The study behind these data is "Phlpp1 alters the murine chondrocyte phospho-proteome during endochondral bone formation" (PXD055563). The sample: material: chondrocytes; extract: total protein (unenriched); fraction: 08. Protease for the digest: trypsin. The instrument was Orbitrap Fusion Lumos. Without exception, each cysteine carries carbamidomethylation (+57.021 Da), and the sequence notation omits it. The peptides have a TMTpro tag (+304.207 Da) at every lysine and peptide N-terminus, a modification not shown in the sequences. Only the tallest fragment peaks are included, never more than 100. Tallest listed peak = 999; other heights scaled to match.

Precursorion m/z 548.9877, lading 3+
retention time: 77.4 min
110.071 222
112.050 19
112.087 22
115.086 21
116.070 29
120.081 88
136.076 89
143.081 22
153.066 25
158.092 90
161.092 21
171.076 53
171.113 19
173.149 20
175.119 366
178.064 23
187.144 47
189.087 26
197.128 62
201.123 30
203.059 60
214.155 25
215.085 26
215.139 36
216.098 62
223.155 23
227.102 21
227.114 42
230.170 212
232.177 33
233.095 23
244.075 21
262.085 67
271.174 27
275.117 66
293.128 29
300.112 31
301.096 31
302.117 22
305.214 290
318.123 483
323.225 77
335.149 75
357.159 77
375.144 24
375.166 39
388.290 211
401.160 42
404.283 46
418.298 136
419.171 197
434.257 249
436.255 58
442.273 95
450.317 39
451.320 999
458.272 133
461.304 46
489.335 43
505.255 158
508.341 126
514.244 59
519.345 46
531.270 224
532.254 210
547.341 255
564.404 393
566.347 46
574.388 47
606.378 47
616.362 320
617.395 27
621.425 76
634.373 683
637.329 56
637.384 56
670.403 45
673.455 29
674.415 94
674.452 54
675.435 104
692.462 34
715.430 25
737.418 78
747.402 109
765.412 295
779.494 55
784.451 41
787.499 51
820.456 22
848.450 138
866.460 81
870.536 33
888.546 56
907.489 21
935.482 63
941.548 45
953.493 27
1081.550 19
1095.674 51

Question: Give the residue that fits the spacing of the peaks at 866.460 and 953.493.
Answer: Taking the difference yields 87.033, in agreement with serine (S), residue mass 87.032.

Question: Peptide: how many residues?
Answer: The peptide has 9 residues.

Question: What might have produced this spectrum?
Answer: ELSMTSQLK
Confidence in the match: secure, 99%
Other candidates: none

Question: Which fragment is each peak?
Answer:
451.320: y1
564.404: y2
692.462: y3
779.494: y4
434.257: b1
547.341: b2
634.373: b3
765.412: b4
866.460: b5
953.493: b6
1081.550: b7
674.452: y3-H2O
675.435: y3-NH3
616.362: b3-H2O
747.402: b4-H2O
848.450: b5-H2O
935.482: b6-H2O
519.345: a2
606.378: a3
737.418: a4
305.214: whole tag
Likely interfering peptide: LAQGLTHLGK (3+, m/z 549.35): b2 489.335, y2 508.341, b3 617.395, y3 621.425, b4 674.415, b5 787.499, b6 888.546